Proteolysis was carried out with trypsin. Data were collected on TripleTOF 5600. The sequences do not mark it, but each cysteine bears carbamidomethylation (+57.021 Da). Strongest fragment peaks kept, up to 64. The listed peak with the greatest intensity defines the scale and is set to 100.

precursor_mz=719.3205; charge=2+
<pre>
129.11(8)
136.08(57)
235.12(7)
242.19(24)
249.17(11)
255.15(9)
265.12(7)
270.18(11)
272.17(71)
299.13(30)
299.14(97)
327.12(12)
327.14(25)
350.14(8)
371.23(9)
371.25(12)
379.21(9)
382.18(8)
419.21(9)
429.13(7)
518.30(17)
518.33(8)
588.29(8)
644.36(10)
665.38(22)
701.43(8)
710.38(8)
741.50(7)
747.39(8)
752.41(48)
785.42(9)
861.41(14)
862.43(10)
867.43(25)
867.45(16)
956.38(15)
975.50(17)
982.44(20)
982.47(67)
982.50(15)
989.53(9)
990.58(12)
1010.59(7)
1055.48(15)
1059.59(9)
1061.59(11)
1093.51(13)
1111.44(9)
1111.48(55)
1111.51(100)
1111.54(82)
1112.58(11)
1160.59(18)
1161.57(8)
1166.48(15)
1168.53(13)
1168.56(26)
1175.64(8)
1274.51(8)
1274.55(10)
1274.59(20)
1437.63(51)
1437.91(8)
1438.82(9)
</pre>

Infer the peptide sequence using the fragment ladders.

The precursor appears at m/z 719.3205 with charge 2+; its neutral mass is 1436.626 Da.

y ions read from the C-terminal end; the starting point is water plus a proton (19.018):
y2 272.17: +253.15 = tentatively P + R, order unknown
y3 371.23: +99.06 = V
y4 518.30: +147.07 = F
y5 665.38: +147.08 = F
y6 752.41: +87.03 = S
y7 867.43: +115.02 = D
y8 982.47: +115.04 = D
y9 1111.51: +129.04 = E
End of the y ladder to MH+: 326.12 = maybe Y + Y

Reading, N- to C-terminus: {326.12}EDDSFFV{253.15} (unresolved stretches are given as masses).

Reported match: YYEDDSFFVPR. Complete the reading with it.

326.12 = YY (calculated 326.127)
253.15 = PR (calculated 253.154)
Whole peptide: calculated 1436.625 Da, measured 1436.626.

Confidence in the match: 99%
Matched peaks: 272.17 y2 | 371.23 y3 | 518.30 y4 | 665.38 y5 | 752.41 y6 | 867.43 y7 | 982.47 y8 | 1111.51 y9 | 1274.55 y10 | 1166.48 b9 | 255.15 y2-17 | 1093.51 y9-18 | 299.14 a2 | 1437.63 prec | 350.14 int(DSF) | 136.08 immonium Y